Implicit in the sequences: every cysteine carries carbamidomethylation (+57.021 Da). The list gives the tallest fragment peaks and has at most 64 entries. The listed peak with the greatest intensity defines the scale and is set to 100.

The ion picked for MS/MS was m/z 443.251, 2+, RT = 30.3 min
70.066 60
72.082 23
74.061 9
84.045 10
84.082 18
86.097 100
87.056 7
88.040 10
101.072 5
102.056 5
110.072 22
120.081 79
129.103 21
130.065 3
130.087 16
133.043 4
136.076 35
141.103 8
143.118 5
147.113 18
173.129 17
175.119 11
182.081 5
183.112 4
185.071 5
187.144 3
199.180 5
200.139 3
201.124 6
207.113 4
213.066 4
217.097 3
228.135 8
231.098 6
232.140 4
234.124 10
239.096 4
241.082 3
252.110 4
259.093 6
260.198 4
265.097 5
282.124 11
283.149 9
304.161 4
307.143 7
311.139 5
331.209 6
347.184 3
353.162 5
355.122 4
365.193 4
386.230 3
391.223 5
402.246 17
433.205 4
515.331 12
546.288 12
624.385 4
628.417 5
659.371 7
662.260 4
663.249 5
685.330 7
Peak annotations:
y1 147.113
y2 260.198
y5 624.385
y6(2+) 386.230
y1-H2O 129.103
y1-NH3 130.087
a1 87.056
a2 234.124
HNL internal 365.193
imm(K-NH3) 84.082
imm(L/I) 86.097
imm(H) 110.072
imm(F) 120.081
Possible identities:
1. NFHNLLK (low)
Precursor neutral mass: 884.487 Da

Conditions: Enzyme: trypsin. The fragments were produced by HCD.